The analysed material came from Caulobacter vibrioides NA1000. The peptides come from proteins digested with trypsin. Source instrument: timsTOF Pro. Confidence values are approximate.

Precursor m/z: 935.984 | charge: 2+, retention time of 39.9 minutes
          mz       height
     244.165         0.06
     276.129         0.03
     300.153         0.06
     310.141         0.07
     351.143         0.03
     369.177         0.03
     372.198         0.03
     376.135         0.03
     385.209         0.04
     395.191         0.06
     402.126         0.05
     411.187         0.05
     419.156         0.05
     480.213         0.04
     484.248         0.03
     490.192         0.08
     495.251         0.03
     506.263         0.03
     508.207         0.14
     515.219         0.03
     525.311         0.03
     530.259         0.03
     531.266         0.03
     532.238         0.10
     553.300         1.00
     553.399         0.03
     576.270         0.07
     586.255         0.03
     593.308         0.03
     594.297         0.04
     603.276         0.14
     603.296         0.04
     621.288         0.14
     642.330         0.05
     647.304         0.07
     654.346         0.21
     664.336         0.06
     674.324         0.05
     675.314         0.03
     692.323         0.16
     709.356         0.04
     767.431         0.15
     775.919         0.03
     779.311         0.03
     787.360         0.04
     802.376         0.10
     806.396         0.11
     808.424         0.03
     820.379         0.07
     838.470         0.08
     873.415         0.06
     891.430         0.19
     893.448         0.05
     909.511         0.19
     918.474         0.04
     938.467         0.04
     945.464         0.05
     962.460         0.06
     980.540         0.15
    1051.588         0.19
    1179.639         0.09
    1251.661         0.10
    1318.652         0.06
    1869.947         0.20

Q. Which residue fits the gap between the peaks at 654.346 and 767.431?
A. The step is 113.085; leucine or isoleucine (L/I) has residue mass 113.084 and matches it.

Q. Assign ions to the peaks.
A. 244.165 y2; 310.141 internal PPD; 411.187 internal TPPD; 480.213 a5; 490.192 b5-H2O; 508.207 b5; 553.300 y5; 603.276 b6-H2O; 621.288 b6; 654.346 y6; 664.336 a7; 674.324 b7-H2O; 692.323 b7; 767.431 y7; 802.376 b8-H2O; 820.379 b8; 838.470 y8; 873.415 b9-H2O; 891.430 b9; 909.511 y9; 962.460 b10; 980.540 y10; 1051.588 y11; 1179.639 y12; 1318.652 b14

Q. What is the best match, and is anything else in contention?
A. {"ASYGELAQAAAALTPPDPK": 0.99}

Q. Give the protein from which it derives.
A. Membrane-bound aldehyde dehydrogenase, large subunit (CCNA_02352, A0A0H3CA84), residues 159 to 177.

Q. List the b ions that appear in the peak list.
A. b5, b6, b7, b8, b9, b10 and b14.